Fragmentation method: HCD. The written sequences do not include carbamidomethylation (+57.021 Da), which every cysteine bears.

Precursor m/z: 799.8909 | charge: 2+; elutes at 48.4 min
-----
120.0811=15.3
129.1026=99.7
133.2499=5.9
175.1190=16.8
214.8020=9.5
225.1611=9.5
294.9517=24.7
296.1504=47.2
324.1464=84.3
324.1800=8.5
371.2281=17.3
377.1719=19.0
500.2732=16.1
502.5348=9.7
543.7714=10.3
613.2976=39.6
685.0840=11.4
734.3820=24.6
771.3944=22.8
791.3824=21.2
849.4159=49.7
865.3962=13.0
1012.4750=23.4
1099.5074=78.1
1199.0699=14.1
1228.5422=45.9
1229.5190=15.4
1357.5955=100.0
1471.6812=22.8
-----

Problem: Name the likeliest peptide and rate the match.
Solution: KLEESYDMESVLR
Confidence: 0.99

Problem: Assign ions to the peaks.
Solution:
175.1190  y1
225.1611  b2-NH3
371.2281  b3
500.2732  b4
734.3820  y6
791.3824  precursor-NH3++
849.4159  y7
865.3962  b7
1012.4750  y8
1099.5074  y9
1228.5422  y10
1357.5955  y11

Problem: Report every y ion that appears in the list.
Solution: y1, y6, y7, y8, y9, y10 and y11.

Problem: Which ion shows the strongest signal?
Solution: For m/z 1357.5955, the assignment is y11: the last 11 residues (EESYDMESVLR), charge 1+.

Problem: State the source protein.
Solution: Serpin B6 (SERPINB6, P35237), residues 275 to 287.